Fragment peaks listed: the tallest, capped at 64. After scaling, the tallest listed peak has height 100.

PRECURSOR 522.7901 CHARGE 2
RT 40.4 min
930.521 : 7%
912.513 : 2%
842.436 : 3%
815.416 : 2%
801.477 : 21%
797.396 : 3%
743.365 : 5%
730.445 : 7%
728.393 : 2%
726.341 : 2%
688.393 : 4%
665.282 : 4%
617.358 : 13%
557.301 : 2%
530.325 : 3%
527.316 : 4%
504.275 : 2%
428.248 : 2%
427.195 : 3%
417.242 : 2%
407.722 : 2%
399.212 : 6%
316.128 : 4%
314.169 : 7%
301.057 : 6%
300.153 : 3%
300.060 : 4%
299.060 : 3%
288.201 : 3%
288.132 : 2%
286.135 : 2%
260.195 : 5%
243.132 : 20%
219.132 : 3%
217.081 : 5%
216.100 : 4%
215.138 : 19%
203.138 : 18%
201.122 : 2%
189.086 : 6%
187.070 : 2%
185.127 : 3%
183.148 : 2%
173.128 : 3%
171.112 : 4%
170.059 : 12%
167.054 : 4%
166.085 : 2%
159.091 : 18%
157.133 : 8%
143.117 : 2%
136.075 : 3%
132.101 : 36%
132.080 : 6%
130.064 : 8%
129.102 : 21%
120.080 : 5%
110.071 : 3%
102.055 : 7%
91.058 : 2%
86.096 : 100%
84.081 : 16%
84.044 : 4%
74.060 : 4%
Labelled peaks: 84.044 -> E-H2O immonium, 84.081 -> K-NH3 immonium, 86.096 -> L/I immonium, 102.055 -> E immonium, 132.101 -> y1, 159.091 -> W immonium, 185.127 -> y2-H2O, 203.138 -> y2, 288.132 -> a2, 300.153 -> int(LGE), 316.128 -> b2, 427.195 -> b3-NH3, 428.248 -> int(EKLG), 557.301 -> b4, 726.341 -> b6-NH3, 743.365 -> b6, 842.436 -> b7
First choice: WEKLGEVAL (0.99)
Mods: none; Calculated monoisotopic mass: 1043.5651 Da; Error: +0.5 ppm; Cleavages seen: 5 of 8; Protein match: Coatomer subunit alpha (COPA, P53621); Taxon: Homo sapiens; Precursor neutral mass: 1043.566 Da; Order not shown by the fragments: W1-E2, K3-L4, G5-E6

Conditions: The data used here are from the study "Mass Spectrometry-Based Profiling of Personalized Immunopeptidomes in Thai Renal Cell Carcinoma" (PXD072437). The material is from Homo sapiens. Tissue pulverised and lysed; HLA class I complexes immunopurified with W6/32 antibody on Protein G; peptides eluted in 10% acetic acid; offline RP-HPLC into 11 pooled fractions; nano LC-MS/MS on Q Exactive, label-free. Recorded for this sample: material: kidney tumour tissue; clinical group: renal cell carcinoma; extract: HLA class I immunopeptides (W6/32 immunoprecipitation); fraction: 6. Undigested sample; no protease applied. Instrument = Q Exactive HF.